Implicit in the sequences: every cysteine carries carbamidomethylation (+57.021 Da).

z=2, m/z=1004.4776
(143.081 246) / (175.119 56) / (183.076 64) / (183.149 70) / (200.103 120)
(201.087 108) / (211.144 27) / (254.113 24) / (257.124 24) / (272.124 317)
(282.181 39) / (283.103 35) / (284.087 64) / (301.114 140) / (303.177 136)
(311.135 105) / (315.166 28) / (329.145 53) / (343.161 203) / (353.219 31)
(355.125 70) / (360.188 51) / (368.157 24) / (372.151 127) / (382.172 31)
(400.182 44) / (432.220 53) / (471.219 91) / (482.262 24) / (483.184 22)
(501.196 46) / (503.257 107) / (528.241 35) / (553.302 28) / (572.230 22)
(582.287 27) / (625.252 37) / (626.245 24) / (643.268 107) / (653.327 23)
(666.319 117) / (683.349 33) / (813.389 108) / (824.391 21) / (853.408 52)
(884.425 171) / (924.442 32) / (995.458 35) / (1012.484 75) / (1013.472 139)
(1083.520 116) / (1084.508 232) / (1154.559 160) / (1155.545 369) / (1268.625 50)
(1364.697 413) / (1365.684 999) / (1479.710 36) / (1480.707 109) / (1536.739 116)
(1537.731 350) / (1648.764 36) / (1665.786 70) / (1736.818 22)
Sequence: AAEAQGDPIAAQ[Deamidated]AFYAEGAR
Estimated probability: 0.98
PTMs: deamidation on Q12
Monoisotopic mass: 2006.9334 Da
Precursor mass error: +3.6 ppm
Cleavages seen: 17 of 19
From protein: Soluble lytic murein transglycosylase SdpA (sdpA, A0A0H3C7P1)
Fragment ions:
- 143.081: b2
- 175.119: y1
- 183.076: AE-H2O internal
- 183.149: PI-CO internal
- 200.103: AQ internal
- 201.087: AE internal
- 211.144: PI internal
- 254.113: b3-H2O
- 257.124: AQG internal
- 272.124: b3
- 282.181: PIA internal
- 301.114: QGD internal
- 303.177: y3
- 311.135: EAQ-H2O internal
- 315.166: a4
- 329.145: EAQ internal
- 343.161: b4
- 353.219: PIAA internal
- 372.151: AQGD internal
- 400.182: AEAQ internal
- 432.220: y4
- 471.219: b5
- 482.262: PIAAQ[Deamidated] internal
- 503.257: y5
- 528.241: b6
- 553.302: PIAAQ[Deamidated]A internal
- 625.252: b7-H2O
- 626.245: b7-NH3
- 643.268: b7
- 666.319: y6
- 683.349: y13^2
- 813.389: y7
- 824.391: y16-H2O^2
- 853.408: b9
- 884.425: y8
- 924.442: b10
- 1013.472: y9
- 1084.508: y10
- 1155.545: y11
- 1268.625: y12
- 1365.684: y13
- 1480.707: y14
- 1537.731: y15
- 1648.764: y16-NH3
- 1665.786: y16
- 1736.818: y17

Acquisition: Organism of origin: Caulobacter vibrioides. Recorded for this sample: strain: NA1000 derivative; material: cells; extract: anti-FLAG co-immunoprecipitation after formaldehyde crosslinking. Proteolytic enzyme: trypsin. Instrument and fragmentation method: Q Exactive Plus, HCD.